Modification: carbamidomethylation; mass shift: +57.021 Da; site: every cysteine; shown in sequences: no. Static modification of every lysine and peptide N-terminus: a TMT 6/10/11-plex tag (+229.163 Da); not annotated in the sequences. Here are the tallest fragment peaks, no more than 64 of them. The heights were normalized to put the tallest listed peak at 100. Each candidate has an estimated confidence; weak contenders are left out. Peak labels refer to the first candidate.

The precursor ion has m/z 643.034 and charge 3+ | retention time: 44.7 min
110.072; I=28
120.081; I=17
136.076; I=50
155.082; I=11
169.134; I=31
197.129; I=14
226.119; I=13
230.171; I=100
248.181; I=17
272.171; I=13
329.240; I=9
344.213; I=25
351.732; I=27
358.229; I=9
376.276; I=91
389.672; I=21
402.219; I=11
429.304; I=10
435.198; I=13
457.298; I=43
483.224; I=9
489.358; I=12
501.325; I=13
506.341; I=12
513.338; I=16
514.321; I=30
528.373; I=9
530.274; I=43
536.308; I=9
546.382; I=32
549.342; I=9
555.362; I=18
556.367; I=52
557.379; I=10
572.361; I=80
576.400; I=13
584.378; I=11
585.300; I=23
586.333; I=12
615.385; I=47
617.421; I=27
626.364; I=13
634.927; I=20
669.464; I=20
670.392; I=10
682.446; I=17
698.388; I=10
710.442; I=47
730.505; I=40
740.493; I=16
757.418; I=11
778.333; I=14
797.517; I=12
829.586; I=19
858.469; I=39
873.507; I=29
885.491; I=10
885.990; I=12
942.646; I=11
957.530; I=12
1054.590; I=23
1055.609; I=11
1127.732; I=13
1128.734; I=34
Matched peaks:
272.171	y2
555.362	y5
670.392	y6
757.418	y7
858.469	y8
957.530	y9
1054.590	y10
358.229	b1
457.298	b2
514.321	b3
710.442	b5
873.507	b6
698.388	y13-H2O++
429.304	a2
682.446	a5
136.076	Imm-Y
230.171	tag ion
Sequence: QVGPVYPVTSDIAVPR
Est. probability: 99%
Modifications: only the fixed ones
Elemental formula: C85[13C]4H144N21[15N]O25
Intensity explained: 32%
Backbone bonds with an ion: 11 of 15
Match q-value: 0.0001
From protein: E3 ubiquitin-protein ligase (Dtx2, A6J094)
Position in protein: 175-190
Organism: Rattus norvegicus
Observed mass: 1926.080 Da
Residues whose order the peaks leave open: P4-V5, I12-V14, P15-R16
Probable co-eluting peptide: NLVLAGIK, 2+, precursor 643.43. Ions: y1 376.276, y2 489.358, y3 546.382, b3 556.367, y4 617.421, y5 730.505, b5 740.493

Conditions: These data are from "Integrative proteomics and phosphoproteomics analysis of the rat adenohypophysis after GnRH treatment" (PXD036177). Sample from Rattus norvegicus. Sample conditions: material: adenohypophysis; multiplexed conditions: negative control and GnRH (gonadorelin) treated. The protein sample was treated with trypsin for digestion. Instrument: Q Exactive HF; fragmentation: HCD.